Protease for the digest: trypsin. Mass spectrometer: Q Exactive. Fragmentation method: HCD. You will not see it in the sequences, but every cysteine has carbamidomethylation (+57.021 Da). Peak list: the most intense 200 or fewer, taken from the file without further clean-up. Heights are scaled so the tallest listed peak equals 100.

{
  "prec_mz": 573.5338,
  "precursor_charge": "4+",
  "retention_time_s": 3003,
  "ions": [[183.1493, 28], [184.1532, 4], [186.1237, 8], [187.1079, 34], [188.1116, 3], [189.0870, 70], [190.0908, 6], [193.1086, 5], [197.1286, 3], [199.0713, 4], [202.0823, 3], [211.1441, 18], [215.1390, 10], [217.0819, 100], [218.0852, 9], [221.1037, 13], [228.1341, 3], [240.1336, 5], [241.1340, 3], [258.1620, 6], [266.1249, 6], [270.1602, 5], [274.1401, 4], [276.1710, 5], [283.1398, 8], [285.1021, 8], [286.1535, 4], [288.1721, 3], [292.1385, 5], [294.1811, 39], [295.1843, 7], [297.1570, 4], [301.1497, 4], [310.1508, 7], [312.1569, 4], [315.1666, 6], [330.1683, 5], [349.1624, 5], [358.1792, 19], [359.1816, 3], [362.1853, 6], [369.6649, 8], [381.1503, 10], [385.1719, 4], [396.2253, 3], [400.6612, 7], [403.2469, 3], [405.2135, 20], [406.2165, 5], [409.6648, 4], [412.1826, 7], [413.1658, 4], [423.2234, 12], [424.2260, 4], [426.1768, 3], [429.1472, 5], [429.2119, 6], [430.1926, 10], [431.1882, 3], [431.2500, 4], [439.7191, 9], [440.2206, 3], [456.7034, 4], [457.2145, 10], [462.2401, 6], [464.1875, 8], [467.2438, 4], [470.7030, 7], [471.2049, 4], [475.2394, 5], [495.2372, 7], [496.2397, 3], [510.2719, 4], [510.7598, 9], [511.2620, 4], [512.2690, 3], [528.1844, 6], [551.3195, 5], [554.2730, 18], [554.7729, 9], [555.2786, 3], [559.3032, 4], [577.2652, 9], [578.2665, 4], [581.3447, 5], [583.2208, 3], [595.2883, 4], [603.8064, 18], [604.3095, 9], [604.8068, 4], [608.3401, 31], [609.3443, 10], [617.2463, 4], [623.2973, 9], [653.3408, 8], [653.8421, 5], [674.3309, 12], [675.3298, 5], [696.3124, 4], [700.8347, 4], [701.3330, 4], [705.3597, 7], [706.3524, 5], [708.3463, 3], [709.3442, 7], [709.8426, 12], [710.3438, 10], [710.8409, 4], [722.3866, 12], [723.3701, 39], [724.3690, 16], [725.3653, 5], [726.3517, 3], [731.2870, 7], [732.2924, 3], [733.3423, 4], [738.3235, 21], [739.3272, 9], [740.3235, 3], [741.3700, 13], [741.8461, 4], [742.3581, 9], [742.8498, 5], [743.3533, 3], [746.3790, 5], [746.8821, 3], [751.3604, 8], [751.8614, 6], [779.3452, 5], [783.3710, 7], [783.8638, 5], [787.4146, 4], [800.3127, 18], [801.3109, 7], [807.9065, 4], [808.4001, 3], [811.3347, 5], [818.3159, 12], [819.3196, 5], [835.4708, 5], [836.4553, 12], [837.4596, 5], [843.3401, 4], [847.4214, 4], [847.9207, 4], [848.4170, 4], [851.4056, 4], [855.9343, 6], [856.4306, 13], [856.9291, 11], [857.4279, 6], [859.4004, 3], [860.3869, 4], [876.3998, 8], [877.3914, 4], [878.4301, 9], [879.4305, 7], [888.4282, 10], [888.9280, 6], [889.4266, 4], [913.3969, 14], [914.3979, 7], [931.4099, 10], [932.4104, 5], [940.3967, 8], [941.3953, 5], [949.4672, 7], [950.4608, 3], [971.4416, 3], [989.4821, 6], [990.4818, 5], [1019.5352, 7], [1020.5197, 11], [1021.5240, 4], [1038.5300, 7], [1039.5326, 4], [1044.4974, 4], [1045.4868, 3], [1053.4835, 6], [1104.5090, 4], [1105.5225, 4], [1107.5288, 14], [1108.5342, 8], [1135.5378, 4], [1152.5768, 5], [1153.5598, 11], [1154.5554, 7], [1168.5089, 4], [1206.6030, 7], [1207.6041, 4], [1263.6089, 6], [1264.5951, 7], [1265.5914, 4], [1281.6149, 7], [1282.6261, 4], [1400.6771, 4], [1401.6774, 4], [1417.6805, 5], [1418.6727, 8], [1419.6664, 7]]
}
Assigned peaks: no assignments
Leading candidate: not identified